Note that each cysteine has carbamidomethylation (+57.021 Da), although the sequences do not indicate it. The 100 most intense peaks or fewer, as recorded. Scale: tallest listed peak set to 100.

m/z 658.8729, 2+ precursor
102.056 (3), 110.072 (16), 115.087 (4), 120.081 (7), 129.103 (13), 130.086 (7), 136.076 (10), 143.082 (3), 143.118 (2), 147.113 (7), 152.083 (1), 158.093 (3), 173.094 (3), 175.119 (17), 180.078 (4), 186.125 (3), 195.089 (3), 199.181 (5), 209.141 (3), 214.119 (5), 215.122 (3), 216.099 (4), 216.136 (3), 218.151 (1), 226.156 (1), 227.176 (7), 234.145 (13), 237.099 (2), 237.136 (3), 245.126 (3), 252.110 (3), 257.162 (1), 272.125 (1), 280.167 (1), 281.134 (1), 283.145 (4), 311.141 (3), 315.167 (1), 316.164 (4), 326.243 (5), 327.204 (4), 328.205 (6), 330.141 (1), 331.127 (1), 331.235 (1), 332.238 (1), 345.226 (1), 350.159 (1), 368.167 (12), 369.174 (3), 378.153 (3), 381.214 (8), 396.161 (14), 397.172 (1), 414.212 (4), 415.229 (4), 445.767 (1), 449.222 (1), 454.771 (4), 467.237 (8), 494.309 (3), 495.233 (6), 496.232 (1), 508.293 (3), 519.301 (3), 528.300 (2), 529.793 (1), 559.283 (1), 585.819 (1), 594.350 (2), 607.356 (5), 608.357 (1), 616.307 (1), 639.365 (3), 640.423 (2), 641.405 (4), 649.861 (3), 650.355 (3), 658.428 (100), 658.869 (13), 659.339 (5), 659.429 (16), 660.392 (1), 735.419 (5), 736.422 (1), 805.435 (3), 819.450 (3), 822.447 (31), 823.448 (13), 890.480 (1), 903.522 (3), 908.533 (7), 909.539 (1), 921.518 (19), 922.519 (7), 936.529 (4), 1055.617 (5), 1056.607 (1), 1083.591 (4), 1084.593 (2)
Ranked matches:
1. EAGRPKPSIFSK [secure, 99%]
Modifications: none
Formula: C59H97N17O17
Intensity explained: 20%
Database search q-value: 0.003
Order not fixed by the main ion series: A2-R4, P5-K6, P7-I9
Peak labels: [(102.056, "a1"), (120.081, "imm(F)"), (129.103, "y1-H2O"), (130.086, "y1-NH3"), (147.113, "y1"), (173.094, "a2"), (216.136, "y2-H2O"), (234.145, "y2"), (381.214, "y3"), (414.212, "b4"), (585.819, "b11²⁺"), (594.350, "y11²⁺"), (639.365, "b6"), (649.861, "precursor-H2O²⁺"), (650.355, "precursor-NH3²⁺"), (658.869, "precursor²⁺"), (805.435, "b8-H2O"), (908.533, "a9"), (909.539, "a9 isotope"), (936.529, "b9"), (1083.591, "b10"), (1084.593, "b10 isotope")]

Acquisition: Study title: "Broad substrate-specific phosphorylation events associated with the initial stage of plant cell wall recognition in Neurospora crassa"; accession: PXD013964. The specimen is from Neurospora crassa. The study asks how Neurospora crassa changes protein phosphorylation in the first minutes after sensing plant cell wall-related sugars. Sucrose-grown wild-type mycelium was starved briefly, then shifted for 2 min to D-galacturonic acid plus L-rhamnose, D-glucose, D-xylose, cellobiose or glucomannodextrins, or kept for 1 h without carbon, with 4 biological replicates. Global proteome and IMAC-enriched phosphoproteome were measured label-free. Recorded for this sample: strain: FGSC 2489; genotype: wild type; medium: Vogel's salts, pre-grown on 2% sucrose; treatment: D-galacturonic acid + L-rhamnose; dose: 1 mM each; time: 2 minute. The protein sample was treated with trypsin for digestion. Instrument | Q Exactive.